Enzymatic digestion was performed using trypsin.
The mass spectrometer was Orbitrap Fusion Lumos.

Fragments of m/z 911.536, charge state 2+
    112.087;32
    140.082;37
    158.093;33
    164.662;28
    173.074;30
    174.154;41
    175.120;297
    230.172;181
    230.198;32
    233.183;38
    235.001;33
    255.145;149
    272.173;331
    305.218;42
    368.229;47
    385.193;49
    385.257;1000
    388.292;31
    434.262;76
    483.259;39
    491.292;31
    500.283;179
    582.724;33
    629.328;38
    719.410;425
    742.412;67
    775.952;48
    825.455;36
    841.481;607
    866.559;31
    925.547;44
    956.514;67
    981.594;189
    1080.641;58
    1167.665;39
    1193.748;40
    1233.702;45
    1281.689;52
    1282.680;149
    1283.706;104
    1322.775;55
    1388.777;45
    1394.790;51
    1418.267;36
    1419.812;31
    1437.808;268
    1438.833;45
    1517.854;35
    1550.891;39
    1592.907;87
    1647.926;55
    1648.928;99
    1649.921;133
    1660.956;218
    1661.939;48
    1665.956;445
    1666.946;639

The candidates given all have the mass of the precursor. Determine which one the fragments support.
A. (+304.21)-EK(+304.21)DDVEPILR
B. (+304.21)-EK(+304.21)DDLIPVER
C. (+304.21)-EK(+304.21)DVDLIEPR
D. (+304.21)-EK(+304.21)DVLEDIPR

Select D ((+304.21)-EK(+304.21)DVLEDIPR). Matching the b and y ions to the spectrum gives 7 for A, 10 for B, 12 for C and 19 for D.

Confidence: 0.99
Annotation: [(112.087, "imm R-NH3"), (158.093, "y1-NH3"), (175.120, "y1"), (255.145, "y2-NH3"), (272.173, "y2"), (305.218, "whole tag"), (368.229, "y3-NH3"), (385.257, "y3"), (434.262, "b1"), (483.259, "y4-NH3"), (500.283, "y4"), (629.328, "y5"), (719.410, "b7++"), (742.412, "y6"), (775.952, "b8++"), (841.481, "y7"), (866.559, "b2"), (956.514, "y8"), (981.594, "b3"), (1080.641, "b4"), (1193.748, "b5"), (1322.775, "b6"), (1419.812, "b7-H2O"), (1437.808, "b7"), (1550.891, "b8"), (1647.926, "b9"), (1648.928, "b9 13C"), (1649.921, "b9 13C2")]